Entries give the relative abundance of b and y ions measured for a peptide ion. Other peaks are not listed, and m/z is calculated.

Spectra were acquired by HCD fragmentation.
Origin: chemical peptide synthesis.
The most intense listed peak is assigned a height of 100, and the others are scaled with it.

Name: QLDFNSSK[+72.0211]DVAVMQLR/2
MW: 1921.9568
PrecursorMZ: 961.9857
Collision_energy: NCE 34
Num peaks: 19
175.1190 70 y1
242.1499 32 b2
288.2030 27 y2
357.1768 42 b3
416.2616 34 y3
547.3021 78 y4
618.2882 6 b5
646.3705 46 y5
705.3203 4 b6
717.4076 100 y6
816.4760 84 y7
931.5030 95 y8
1107.4952 4 b9
1131.6190 53 y9
1218.6511 82 y10
1305.6831 95 y11
1419.7261 62 y12
1566.7944 34 y13
1681.8214 44 y14

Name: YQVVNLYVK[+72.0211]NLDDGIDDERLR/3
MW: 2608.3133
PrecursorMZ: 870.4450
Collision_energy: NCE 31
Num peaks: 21
175.1190 30 y1
288.2030 14 y2
292.1292 67 b2
344.6905 4 y5++
391.1976 22 b3
444.3041 9 y3
487.2567 34 y8++
544.7702 11 y9++
573.3467 40 y4
602.2836 10 y10++
715.8472 11 y12++
803.4006 9 y6
815.9052 19 y13++
865.4394 4 y14++
946.9711 100 y15++
973.5061 46 y8
1003.5131 42 y16++
1060.5345 93 y17++
1088.5331 12 y9
1110.0687 1 y18++
1203.5601 6 y10

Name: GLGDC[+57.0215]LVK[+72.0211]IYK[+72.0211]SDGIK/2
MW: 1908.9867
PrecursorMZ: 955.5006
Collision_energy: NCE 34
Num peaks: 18
147.1128 25 y1
171.1128 23 b2
228.1343 12 b3
260.1969 5 y2
317.2183 40 y3
343.1612 15 b4
432.2453 22 y4
503.1919 13 b5
519.2773 68 y5
598.3321 3 y9++
616.2759 2 b6
719.3934 54 y6
882.4567 99 y7
915.4604 2 b8
995.5408 70 y8
1195.6569 100 y9
1294.7253 60 y10
1407.8093 19 y11

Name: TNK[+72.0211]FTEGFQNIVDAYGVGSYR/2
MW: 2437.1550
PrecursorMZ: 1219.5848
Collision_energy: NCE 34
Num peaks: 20
175.1190 24 y1
216.0979 11 b2
338.1823 8 y2
416.2140 75 b3
482.2358 40 y4
581.3042 16 y5
638.3256 57 y6
664.3301 9 b5
793.3727 55 b6
801.3890 34 y7
872.4261 100 y8
987.4531 55 y9
1086.5215 66 y10
1199.6055 21 y11
1313.6484 48 y12
1441.7070 19 y13
1588.7754 8 y14
1645.7969 56 y15
1774.8395 15 y16
1875.8872 18 y17

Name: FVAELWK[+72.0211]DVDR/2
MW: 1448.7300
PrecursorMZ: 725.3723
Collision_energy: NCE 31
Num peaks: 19
175.1190 100 y1
247.1441 79 b2
290.1459 17 y2
318.1812 30 b3
389.2143 15 y3
445.7220 10 y6++
447.2238 23 b4
473.7553 5 b7++
504.2412 25 y4
560.3079 2 b5
602.3038 1 y9++
704.3574 62 y5
890.4366 76 y6
946.5033 17 b7
1003.5207 38 y7
1061.5303 1 b8
1132.5634 26 y8
1203.6005 71 y9
1302.6688 7 y10

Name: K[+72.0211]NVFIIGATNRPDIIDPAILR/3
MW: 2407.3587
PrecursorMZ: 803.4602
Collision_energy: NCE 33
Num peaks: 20
175.1190 12 y1
288.2030 2 y2
315.1663 38 b2
414.2347 29 b3
561.3031 5 b4
569.3770 100 y5
674.3872 3 b5
684.4039 1 y6
696.9016 1 y12++
747.4254 2 y13++
782.9439 2 y14++
797.4880 1 y7
811.4547 26 y15++
867.9967 31 y16++
910.5720 6 y8
924.5387 18 y17++
998.0729 31 y18++
1047.6072 15 y19++
1104.6285 7 y20++
1122.6517 5 y10

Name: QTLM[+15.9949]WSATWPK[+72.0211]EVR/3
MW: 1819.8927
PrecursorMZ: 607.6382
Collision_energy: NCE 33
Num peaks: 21
175.1190 11 y1
202.1186 1 y3++
230.1135 3 b2
274.1874 8 y2
302.1767 1 y4++
343.1976 1 b3
350.7030 30 y5++
403.2299 4 y3
443.7427 3 y6++
490.2330 3 b4
603.3461 9 y4
666.3408 1 y10++
676.3123 2 b5
700.3988 100 y5
763.3444 1 b6
834.3815 1 b7
886.4781 15 y6
935.4291 2 b8
987.5258 7 y7
1058.5629 3 y8
1145.5950 1 y9

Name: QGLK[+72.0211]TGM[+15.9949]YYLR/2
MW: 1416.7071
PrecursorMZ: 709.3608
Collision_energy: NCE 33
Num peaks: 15
175.1190 47 y1
186.0873 23 b2
288.2030 24 y2
299.1714 41 b3
451.2664 17 y3
499.2875 4 b4
560.2788 10 y8++
614.3297 18 y4
616.8208 4 y9++
761.3651 6 y5
818.3865 66 y6
919.4342 100 y7
1119.5503 29 y8
1232.6344 10 y9
1289.6559 6 y10

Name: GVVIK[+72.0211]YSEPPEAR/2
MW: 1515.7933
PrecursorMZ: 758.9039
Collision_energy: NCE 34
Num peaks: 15
157.0972 13 b2
175.1190 17 y1
246.1561 17 y2
256.1656 42 b3
369.2496 6 b4
472.2514 6 y4
569.3042 100 y5
569.3657 5 b5
574.7828 2 y9++
698.3468 11 y6
785.3788 42 y7
948.4421 74 y8
1148.5582 43 y9
1261.6423 18 y10
1360.7107 2 y11

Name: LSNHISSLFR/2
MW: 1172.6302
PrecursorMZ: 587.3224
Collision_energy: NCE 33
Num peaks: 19
175.1190 17 y1
201.1234 7 b2
315.1663 1 b3
322.1874 4 y2
430.2429 32 y7++
435.2714 3 y3
452.2252 22 b4
487.2643 13 y8++
522.3035 10 y4
530.7803 20 y9++
565.3093 8 b5
609.3355 100 y5
652.3413 1 b6
722.4196 74 y6
739.3734 1 b7
859.4785 21 y7
973.5214 10 y8
999.5258 1 b9
1060.5535 6 y9

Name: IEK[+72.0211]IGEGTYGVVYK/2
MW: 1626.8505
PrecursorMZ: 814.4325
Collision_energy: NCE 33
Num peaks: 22
147.1128 22 y1
243.1339 14 b2
310.1761 22 y2
409.2445 24 y3
415.2263 1 y7++
443.2500 96 b3
508.2584 1 y9++
508.3130 5 y4
532.2689 1 b9++
556.3341 3 b4
565.3344 16 y5
613.3555 1 b5
693.3692 1 y12++
728.3978 10 y6
829.4454 4 y7
886.4669 25 y8
1015.5095 11 y9
1072.5310 100 y10
1120.5521 1 b10
1185.6150 46 y11
1385.7311 10 y12
1514.7737 1 y13

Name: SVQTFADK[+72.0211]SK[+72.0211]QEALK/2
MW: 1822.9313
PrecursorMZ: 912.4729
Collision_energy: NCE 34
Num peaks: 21
147.1128 26 y1
187.1077 36 b2
260.1969 17 y2
315.1663 35 b3
331.2340 22 y3
416.2140 32 b4
460.2766 26 y4
563.2824 3 b5
588.3351 29 y5
634.3195 3 b6
704.8696 2 y11++
749.3464 2 b7
788.4512 27 y6
875.4833 67 y7
949.4625 2 b8
1075.5994 49 y8
1190.6263 66 y9
1261.6635 100 y10
1408.7318 50 y11
1509.7795 42 y12
1637.8381 3 y13

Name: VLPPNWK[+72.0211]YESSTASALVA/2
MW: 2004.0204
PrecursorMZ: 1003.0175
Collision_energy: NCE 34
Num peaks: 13
189.1234 20 y2
213.1598 100 b2
310.2125 5 b3
407.2653 3 b4
521.3082 4 b5
600.3084 5 b9++
643.8244 7 b10++
707.3875 23 b6
907.5036 50 b7
1070.5669 23 b8
1199.6095 22 b9
1286.6416 11 b10
1373.6736 8 b11